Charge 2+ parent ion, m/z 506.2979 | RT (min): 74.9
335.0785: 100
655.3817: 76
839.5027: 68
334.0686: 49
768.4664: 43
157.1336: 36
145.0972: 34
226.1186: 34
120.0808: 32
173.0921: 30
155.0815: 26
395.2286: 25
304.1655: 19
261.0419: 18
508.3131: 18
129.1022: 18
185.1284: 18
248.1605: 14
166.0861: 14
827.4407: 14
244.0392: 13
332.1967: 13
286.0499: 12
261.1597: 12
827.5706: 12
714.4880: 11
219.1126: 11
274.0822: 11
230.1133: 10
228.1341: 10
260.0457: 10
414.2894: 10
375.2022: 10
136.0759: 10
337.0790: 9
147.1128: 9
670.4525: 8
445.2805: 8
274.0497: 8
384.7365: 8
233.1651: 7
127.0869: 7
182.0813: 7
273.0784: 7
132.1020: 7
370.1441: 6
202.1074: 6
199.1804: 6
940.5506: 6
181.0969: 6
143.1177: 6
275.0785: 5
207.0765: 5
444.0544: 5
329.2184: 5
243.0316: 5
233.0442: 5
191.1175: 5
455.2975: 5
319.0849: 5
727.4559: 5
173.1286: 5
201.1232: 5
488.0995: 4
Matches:
- ATAIFLFTK (confidence 99%)
Elemental formula: C50H78N10O12 | Monoisotopic mass: 1010.5801 Da | Precursor mass error: +1.2 ppm | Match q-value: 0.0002 | Protein's organism: Homo sapiens | Precursor neutral mass: 1010.581 Da
Matched peaks: 120.0808 = F immonium | 129.1022 = y1-18 | 145.0972 = a2 | 147.1128 = y1 | 155.0815 = b2-18 | 157.1336 = internal AI-28 | 173.0921 = b2 | 185.1284 = internal AI | 226.1186 = b3-18 | 233.1651 = internal IF-28 | 248.1605 = y2 | 261.1597 = internal IF | 332.1967 = internal AIF | 384.7365 = y6^2 | 395.2286 = y3 | 445.2805 = internal AIFL | 508.3131 = y4 | 655.3817 = y5 | 768.4664 = y6 | 839.5027 = y7 | 940.5506 = y8

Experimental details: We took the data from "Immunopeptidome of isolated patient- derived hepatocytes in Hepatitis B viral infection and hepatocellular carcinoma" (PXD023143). The sample comes from Homo sapiens. Sample conditions: extract: HLA-I bound peptides (immunoprecipitation). No protease step here; the peptides were measured undigested. Mass spectrometer Orbitrap Fusion Lumos, fragmentation HCD.